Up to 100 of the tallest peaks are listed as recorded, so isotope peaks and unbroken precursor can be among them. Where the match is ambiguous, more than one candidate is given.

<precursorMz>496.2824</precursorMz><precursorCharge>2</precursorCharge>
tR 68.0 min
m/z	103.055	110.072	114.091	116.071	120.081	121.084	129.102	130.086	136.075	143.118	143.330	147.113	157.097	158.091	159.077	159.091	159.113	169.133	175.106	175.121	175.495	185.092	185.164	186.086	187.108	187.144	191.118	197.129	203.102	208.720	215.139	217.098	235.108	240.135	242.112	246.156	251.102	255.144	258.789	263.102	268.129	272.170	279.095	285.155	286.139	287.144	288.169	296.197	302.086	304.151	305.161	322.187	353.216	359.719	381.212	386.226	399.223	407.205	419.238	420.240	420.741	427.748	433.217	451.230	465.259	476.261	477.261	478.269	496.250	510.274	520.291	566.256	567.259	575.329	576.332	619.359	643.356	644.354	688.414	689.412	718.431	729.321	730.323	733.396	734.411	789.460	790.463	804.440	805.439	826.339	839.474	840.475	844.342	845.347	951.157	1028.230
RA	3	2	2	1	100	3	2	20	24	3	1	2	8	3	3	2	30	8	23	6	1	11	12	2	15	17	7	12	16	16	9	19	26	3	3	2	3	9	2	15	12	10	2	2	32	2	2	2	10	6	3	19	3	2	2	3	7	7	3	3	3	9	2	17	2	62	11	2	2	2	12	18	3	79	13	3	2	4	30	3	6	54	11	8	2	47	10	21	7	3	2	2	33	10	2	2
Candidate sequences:
1) TTTIVGFPR, 99%
Modified residues: none | Intensity explained: 50% | Cleavages seen: 7 of 8 | From protein: 5-methyltetrahydropteroyltriglutamate--homocysteine methyltransferase (metE, A0A3S6QP31) | Taxon: Liquorilactobacillus hordei | Neutral mass: 990.550 Da | Stretches of unproven order: none
Peak annotations: 120.081 is imm(F); 121.084 is imm(F) M+1; 129.102 is int VG-28; 157.097 is int VG; 158.091 is y1-17; 175.106 is a2; 175.121 is y1; 185.092 is b2-18; 187.144 is int TI-28; 197.129 is int TI-18; 203.102 is b2; 215.139 is int TI; 255.144 is y2-17; 272.170 is y2; 286.139 is b3-18; 287.144 is b3-18 M+1; 288.169 is y5^2+; 304.151 is b3; 386.226 is y7-18^2+; 399.223 is b4-18; 419.238 is y3; 476.261 is y4; 477.261 is y4 M+1; 478.269 is y4 M+2; 575.329 is y5; 576.332 is y5 M+1; 688.414 is y6; 689.412 is y6 M+1; 789.460 is y7; 790.463 is y7 M+1
Apparently also in the isolation window: FDYDEFR/2 at m/z 496.21, with 263.102 is b2; 322.187 is y2; 451.230 is y3; 566.256 is y4; 729.321 is y5; 844.342 is y6

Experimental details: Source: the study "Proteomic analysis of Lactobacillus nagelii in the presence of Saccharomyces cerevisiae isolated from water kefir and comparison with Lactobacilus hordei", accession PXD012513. Cultures TCA-precipitated, acetone washed, urea lysis with glass-bead disruption, DTT reduction, chloroacetamide alkylation, trypsin digestion, C18 desalting; nanoLC C18 120 min gradient on Q Exactive HF, data-dependent HCD, label-free. The sample: organism: Liquorilactobacillus hordei; strain: TMW 1.1822; material: whole culture cells; treatment: none (single culture); time: 10 hour; medium: water kefir medium. Protein cleavage by trypsin. The mass spectrometer used was Q Exactive HF, with HCD as the fragmentation method.